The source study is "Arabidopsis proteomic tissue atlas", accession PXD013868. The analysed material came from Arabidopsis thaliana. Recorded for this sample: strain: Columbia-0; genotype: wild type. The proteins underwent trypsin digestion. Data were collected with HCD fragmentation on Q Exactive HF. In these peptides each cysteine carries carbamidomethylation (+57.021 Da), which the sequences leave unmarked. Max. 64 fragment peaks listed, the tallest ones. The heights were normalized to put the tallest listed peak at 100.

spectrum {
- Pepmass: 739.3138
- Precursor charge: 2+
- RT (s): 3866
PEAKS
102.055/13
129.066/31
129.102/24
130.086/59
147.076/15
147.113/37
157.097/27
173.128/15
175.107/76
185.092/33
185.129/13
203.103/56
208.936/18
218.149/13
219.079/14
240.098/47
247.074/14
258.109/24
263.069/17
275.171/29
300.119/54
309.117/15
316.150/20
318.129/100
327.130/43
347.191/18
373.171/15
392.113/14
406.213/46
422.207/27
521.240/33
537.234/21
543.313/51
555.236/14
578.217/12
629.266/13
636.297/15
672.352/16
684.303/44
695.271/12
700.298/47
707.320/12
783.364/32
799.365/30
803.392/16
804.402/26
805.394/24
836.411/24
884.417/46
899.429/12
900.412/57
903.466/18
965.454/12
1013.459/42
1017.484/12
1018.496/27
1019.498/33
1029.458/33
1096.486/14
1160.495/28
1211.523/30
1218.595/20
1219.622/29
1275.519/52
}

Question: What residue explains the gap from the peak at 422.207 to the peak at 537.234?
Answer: Observed 115.027, residue mass 115.027, matched to aspartate (D).

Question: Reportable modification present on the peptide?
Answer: Yes: oxidation on M10.

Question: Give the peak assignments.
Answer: y1 +K (147.113); y2 +A (218.149); y3 +G (275.171); y4 +M(+15.99) (422.207); y5 +D (537.234); y6 +Y (700.298); y7 +V (799.365); y8 +T (900.412); y9 +E (1029.458); y10 +M (1160.495); y11 +D (1275.519); b2 +TT (203.103); b3 +D (318.129); b5 +ME (578.217); y1-H2O (129.102); y1-NH3 (130.086); y6-CH4SO (636.297); y8-CH4SO (836.411); y9-CH4SO (965.454); y11-CH4SO (1211.523); y11-H2O++ (629.266); b2-H2O (185.092); b3-H2O (300.119); a2 (175.107); internal GA (129.066); internal DM-CO (219.079); internal DM (247.074); internal DM(+15.99) (263.069); imm. E (102.055)

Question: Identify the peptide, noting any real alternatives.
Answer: TTDMETVYDM(+15.99)GAK (90%) or TTDM(+15.99)ETVYDMGAK (10%)
Localization is not certain.